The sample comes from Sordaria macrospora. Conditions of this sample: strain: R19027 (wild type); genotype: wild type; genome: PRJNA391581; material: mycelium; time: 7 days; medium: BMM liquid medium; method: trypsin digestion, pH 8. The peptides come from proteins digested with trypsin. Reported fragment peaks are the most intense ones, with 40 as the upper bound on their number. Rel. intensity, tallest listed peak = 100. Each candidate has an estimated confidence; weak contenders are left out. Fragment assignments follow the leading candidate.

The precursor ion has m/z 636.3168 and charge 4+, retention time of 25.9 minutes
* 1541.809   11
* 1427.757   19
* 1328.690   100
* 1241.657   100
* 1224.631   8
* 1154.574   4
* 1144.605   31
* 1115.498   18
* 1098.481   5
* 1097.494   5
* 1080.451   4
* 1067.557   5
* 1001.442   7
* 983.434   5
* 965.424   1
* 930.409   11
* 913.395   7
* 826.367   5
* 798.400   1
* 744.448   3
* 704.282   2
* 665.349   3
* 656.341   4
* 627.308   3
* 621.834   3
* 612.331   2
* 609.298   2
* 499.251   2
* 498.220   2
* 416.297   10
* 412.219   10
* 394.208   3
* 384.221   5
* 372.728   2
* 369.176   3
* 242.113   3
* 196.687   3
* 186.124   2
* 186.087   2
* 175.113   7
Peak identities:
mz,ion
416.297,y3 +LKR
744.448,y6 +RGD
372.728,y6++
1144.605,y10
1241.657,y11 +P
1328.690,y12 +S
1427.757,y13 +V
1541.809,y14 +N
242.113,b3 +GPS
412.219,b5 +GL
499.251,b6 +S
627.308,b7 +Q
930.409,b10 +STD
1115.498,b12 +AN
1224.631,y11-NH3
612.331,y11-H2O++
656.341,y12-NH3++
394.208,b5-H2O
609.298,b7-H2O
913.395,b10-NH3
983.434,b11-H2O
1097.494,b12-H2O
384.221,a5
186.087,internal AN
369.176,internal SPPS
498.220,internal PPSTD
Best candidate: GPSGLSQSTDANVSPPSTDRGDLKR
Confidence: almost certain
Molecular formula: C103H172N34O41
Calculated monoisotopic mass: 2541.2419 Da
Bonds covered: 12 of 24
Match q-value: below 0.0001
Order not fixed by the main ion series: G1-S3, G4-L5, S8-D10, P16-D19, R20-D22, L23-R25